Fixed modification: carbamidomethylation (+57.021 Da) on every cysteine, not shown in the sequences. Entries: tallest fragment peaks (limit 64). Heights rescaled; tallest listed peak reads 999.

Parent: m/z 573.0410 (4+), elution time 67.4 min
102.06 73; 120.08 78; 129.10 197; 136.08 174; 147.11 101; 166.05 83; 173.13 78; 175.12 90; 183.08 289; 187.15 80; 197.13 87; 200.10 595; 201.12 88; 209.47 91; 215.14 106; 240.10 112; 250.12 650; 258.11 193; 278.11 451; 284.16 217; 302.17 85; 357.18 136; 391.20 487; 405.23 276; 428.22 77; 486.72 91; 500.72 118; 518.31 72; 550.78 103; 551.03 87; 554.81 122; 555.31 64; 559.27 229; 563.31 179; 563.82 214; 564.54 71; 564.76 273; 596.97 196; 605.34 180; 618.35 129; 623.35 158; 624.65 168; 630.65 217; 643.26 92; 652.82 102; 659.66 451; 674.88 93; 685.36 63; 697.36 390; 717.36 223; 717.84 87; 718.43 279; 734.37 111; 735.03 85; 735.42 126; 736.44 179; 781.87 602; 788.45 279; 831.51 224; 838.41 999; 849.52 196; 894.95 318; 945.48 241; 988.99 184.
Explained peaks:
| m/z | ion |
|---|---|
| 102.06 | imm(E) |
| 175.12 | y1 |
| 183.08 | b2-NH3 |
| 200.10 | b2 |
| 284.16 | int. LST-H2O |
| 302.17 | int. LST |
| 559.27 | y13(3+) |
| 596.97 | y14(3+) |
| 630.65 | y15(3+) |
| 652.82 | y10(2+) |
| 659.66 | y16(3+) |
| 697.36 | y17(3+) |
| 781.87 | y12(2+) |
| 838.41 | y13(2+) |
| 894.95 | y14(2+) |
| 945.48 | y15(2+) |
| 988.99 | y16(2+) |
Match: AQLSTILEEEKAQQEERMR - very strong
Elemental formula: C94H161N29O35S | Calculated mass: 2288.1431 Da | Precursor mass error: -3.6 ppm | Protein match: Focal adhesion kinase 1 (PTK2, Q05397) | Protein's organism: Homo sapiens | Precursor neutral mass: 2288.135 Da | Order not fixed by the main ion series: A1-Q2, E10-M18

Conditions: Taxon: Homo sapiens. Sample conditions: material: cultured breast cancer cells. Digest: trypsin. Fragmentation type: HCD.